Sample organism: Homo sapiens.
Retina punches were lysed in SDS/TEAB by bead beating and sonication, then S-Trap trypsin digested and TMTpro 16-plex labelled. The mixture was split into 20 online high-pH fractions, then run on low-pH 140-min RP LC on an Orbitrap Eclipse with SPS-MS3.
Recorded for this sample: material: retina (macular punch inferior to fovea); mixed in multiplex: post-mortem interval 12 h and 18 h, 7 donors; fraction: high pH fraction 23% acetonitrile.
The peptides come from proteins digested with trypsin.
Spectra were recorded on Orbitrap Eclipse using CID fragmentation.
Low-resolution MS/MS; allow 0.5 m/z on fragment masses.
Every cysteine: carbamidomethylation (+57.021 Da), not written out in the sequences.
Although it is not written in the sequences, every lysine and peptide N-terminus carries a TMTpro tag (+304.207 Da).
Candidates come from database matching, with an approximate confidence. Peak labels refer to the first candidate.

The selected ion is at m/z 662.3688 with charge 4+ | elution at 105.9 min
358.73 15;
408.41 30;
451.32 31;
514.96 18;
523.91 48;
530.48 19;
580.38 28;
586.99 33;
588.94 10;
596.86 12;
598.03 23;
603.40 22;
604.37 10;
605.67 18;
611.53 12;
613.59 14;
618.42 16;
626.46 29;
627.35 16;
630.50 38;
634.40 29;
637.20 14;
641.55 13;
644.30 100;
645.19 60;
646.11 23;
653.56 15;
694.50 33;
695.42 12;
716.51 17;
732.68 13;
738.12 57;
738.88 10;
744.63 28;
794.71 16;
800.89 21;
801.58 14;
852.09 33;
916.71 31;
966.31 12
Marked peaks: 451.32 = y_1 +K | 580.38 = y_2 +E | 523.91 = y_6^2 | 694.50 = y_9^2 +DIL | 738.12 = y_10^2 +S | 794.71 = y_11^2 +I | 852.09 = y_12^2 +D | 916.71 = y_13^2 +E | 611.53 = y_13^3 | 966.31 = y_14^2 +V | 644.30 = y_14^3 | 603.40 = b_3 +AQV | 716.51 = b_4 +L | 586.99 = b_8^2 | 630.50 = b_9^2 +S | 744.63 = b_11^2 +DI | 800.89 = b_12^2 +L | 634.40 = y_3-NH3 | 604.37 = b_3+i
Hits:
1) AQVLVEDISDILEEHAEK | 99%
PTMs: only the fixed ones
Molecular formula: C104[13C]14H194N24[15N]4O39
Explained intensity: 60%
Bond coverage: 11 of 17
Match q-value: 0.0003
Source protein: Rho guanine nucleotide exchange factor 16 (ARHGEF16, Q5VV41)
Position in protein: 352-369
Observed mass: 2645.446 Da